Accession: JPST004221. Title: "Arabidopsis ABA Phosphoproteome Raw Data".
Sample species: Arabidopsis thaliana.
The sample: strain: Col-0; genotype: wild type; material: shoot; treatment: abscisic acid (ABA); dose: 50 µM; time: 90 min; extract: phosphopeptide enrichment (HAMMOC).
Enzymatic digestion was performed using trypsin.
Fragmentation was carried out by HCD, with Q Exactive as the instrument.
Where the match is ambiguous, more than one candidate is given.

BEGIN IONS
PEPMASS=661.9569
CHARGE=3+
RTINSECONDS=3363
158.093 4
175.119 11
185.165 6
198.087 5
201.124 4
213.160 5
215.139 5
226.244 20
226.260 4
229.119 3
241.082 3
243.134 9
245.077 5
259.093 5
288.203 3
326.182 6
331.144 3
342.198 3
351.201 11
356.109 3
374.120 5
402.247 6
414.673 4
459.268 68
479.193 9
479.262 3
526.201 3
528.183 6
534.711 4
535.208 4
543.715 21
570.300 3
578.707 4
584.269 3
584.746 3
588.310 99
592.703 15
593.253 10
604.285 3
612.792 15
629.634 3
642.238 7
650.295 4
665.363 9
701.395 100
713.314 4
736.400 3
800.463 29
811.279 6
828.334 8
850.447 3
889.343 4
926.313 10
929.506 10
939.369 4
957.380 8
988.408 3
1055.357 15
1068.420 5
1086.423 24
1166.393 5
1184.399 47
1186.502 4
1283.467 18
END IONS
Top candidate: S[Phospho]QKEEEDEEVLEGNIR [99%]
PTMs: phosphorylation on S1
Chemical formula: C77H127N22O37P
Precursor error: +0.9 ppm
Share of listed intensity explained: 85%
Bonds covered: 9 of 15
Observed mass: 1982.849 Da
Peak assignments: 158.093: y1-NH3 | 175.119: y1 | 185.165: VL-CO internal | 198.087: b2-H3PO4 | 201.124: EV-CO internal | 213.160: VL internal | 215.139: LE-CO internal | 229.119: EV internal | 241.082: EE-H2O internal | 243.134: LE internal | 245.077: ED internal | 259.093: EE internal | 288.203: y2 | 326.182: b3-H3PO4 | 342.198: y6-H2O++ | 351.201: y6++ | 356.109: EED-H2O internal | 374.120: EED internal | 402.247: y3 | 414.673: b7-H3PO4++ | 459.268: y4 | 479.193: b8-H3PO4++ | 528.183: b8++ | 543.715: b9-H3PO4++ | 570.300: y5-H2O | 584.269: b5-H3PO4 | 588.310: y5 | 592.703: b9++ | 593.253: b10-H3PO4++ | 642.238: b10++ | 701.395: y6 | 713.314: b6-H3PO4 | 800.463: y7 | 828.334: b7-H3PO4 | 926.313: b7 | 929.506: y8 | 957.380: b8-H3PO4 | 1055.357: b8 | 1086.423: b9-H3PO4 | 1166.393: b9-H2O | 1184.399: b9 | 1283.467: b10